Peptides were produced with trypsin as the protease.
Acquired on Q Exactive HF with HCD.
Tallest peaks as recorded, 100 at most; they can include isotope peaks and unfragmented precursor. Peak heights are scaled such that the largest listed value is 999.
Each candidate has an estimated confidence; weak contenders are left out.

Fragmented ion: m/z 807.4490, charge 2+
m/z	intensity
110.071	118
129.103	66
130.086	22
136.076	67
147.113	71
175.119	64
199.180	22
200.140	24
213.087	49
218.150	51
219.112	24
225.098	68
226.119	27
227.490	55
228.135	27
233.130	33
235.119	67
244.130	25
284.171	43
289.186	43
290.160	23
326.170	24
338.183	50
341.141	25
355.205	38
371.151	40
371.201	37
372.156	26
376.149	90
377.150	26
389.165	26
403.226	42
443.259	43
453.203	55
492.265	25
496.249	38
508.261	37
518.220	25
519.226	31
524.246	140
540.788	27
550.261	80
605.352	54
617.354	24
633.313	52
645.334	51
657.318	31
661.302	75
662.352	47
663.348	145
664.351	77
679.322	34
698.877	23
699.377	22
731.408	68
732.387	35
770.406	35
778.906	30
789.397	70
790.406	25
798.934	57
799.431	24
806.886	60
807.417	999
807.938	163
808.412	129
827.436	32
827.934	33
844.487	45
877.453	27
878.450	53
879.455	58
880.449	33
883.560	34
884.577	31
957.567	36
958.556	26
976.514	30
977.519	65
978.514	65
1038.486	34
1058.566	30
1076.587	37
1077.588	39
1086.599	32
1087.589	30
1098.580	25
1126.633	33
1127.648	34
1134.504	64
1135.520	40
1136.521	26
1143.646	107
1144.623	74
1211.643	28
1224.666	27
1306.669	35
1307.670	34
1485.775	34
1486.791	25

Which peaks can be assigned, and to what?
147.113 → y(1)
218.150 → y(2)
289.186 → y(3)
403.226 → y(4)
617.354 → y(6)
731.408 → y(7)
844.487 → y(8)
957.567 → y(9)
1086.599 → y(10)
1143.646 → y(11)
1485.775 → y(14)
244.130 → b(2)
657.318 → b(6)
770.406 → b(7)
1098.580 → b(10)
1211.643 → b(11)
663.348 → b(12)^2
698.877 → b(13)^2
129.103 → y(1)-H2O
130.086 → y(1)-NH3
200.140 → y(2)-H2O
226.119 → b(2)-H2O
341.141 → b(3)-NH3
540.788 → b(10)-H2O^2
798.934 → parent-NH3^2
699.377 → b(13)^2 iso1
799.431 → parent-NH3^2 iso1
1486.791 → y(14) iso1

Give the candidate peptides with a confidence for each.
KN[+0.9840]NLGELINTLNAAK
Confidence: fairly confident
Runners-up: KNN[+0.9840]LGELINTLNAAK [doubtful]

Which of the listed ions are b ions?
b2, b6, b7, b10, b11, b12 and b13.